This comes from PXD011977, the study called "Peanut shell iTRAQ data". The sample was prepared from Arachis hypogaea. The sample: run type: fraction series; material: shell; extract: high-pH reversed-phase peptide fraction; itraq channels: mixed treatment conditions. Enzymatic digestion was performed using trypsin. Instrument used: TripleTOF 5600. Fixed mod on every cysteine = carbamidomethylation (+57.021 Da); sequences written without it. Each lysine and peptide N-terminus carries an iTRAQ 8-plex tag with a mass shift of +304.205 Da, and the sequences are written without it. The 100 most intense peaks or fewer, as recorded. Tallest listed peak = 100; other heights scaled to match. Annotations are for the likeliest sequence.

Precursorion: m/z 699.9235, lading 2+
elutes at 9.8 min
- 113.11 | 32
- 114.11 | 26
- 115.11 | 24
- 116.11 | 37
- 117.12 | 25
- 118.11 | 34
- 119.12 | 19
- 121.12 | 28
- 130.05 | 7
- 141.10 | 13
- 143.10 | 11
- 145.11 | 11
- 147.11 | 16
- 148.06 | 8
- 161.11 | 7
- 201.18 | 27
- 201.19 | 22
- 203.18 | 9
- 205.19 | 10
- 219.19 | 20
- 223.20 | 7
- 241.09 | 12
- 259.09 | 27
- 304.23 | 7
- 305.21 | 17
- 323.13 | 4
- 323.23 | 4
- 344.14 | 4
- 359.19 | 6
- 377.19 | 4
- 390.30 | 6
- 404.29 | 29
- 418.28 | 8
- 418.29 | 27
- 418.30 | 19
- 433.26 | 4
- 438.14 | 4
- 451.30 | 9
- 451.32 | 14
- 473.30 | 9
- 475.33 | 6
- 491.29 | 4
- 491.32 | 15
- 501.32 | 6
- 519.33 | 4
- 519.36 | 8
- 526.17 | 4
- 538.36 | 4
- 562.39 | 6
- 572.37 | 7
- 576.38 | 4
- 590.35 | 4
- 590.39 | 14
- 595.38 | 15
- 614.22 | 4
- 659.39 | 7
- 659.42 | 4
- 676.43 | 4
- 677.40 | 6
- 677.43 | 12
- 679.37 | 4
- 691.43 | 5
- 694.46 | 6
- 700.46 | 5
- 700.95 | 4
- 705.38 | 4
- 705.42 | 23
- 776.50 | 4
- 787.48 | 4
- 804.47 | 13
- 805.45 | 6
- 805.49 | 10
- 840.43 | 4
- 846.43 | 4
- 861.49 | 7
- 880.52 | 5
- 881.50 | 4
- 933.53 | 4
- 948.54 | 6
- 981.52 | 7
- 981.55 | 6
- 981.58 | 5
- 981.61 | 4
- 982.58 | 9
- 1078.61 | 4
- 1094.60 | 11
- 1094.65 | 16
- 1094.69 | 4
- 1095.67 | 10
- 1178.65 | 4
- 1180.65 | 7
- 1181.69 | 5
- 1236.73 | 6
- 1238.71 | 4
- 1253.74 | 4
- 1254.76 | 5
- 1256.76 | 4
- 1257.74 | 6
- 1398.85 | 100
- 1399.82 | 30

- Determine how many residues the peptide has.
  Length: 8 residues.

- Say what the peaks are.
  * 451.32 = y1
* 538.36 = y2
* 595.38 = y3
* 694.46 = y4
* 880.52 = y6
* 981.55 = y7
* 491.29 = y7^2
* 418.30 = b1
* 576.38 = b3
* 705.42 = b4
* 948.54 = b7
* 676.43 = y4-H2O
* 677.43 = y4-NH3
* 805.49 = y5-H2O
* 390.30 = a1
* 691.43 = p-NH3^2
* 113.11 = tag reporter
* 114.11 = tag reporter
* 115.11 = tag reporter
* 116.11 = tag reporter
* 117.12 = tag reporter
* 118.11 = tag reporter
* 119.12 = tag reporter
* 121.12 = tag reporter

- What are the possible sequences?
  1) LTGEVGSK 99%